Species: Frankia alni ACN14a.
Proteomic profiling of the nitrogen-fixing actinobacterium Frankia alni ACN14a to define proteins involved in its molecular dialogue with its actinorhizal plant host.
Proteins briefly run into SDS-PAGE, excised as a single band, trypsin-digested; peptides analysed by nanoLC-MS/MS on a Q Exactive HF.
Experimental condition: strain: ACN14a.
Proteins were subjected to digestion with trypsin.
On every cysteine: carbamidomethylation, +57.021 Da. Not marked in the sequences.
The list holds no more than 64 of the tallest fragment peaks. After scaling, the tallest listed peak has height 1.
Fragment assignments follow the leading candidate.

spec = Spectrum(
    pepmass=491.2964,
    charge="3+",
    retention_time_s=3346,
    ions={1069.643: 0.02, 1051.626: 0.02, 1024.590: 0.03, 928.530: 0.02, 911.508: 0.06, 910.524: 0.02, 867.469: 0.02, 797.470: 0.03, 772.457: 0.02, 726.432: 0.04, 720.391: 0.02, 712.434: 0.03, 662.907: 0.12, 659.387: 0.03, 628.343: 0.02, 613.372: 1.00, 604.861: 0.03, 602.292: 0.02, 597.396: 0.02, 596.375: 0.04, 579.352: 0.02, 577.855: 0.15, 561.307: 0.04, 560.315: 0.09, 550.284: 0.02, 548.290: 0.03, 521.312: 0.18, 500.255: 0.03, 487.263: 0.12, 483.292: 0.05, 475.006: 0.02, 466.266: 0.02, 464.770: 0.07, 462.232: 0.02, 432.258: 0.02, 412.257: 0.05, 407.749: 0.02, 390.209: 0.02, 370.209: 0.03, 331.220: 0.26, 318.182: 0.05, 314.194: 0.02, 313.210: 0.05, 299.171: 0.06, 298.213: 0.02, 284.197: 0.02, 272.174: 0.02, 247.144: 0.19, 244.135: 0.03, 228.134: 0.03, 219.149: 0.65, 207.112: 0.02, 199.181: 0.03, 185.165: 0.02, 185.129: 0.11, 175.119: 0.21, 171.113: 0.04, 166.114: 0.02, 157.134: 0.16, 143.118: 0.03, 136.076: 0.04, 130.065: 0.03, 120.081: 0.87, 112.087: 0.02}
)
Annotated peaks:
175.119 → y1 +R
331.220 → y2 +R
166.114 → y2^2
407.749 → y7^2
928.530 → y8 +N
464.770 → y8^2
521.312 → y9^2 +I
577.855 → y10^2 +I
613.372 → y11^2 +A
662.907 → y12^2 +V
247.144 → b2 +FV
318.182 → b3 +A
313.210 → y2-H2O
314.194 → y2-NH3
500.255 → y4-NH3
726.432 → y6-NH3
797.470 → y7-NH3
910.524 → y8-H2O
911.508 → y8-NH3
1024.590 → y9-NH3
604.861 → y11-NH3^2
219.149 → a2
143.118 → internal VA-CO
157.134 → internal AI-CO
171.113 → internal VA
185.129 → internal AI
228.134 → internal IN
284.197 → internal VAI
298.213 → internal AII
299.171 → internal INA
412.257 → internal AIIN
112.087 → imm(R-NH3)
120.081 → imm(F)
Candidate peptides:
1. FVAIINALLADRR [99%]
Calculated monoisotopic mass: 1470.8671 Da
Cleavages seen: 8 of 12
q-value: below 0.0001
Taxon: Frankia alni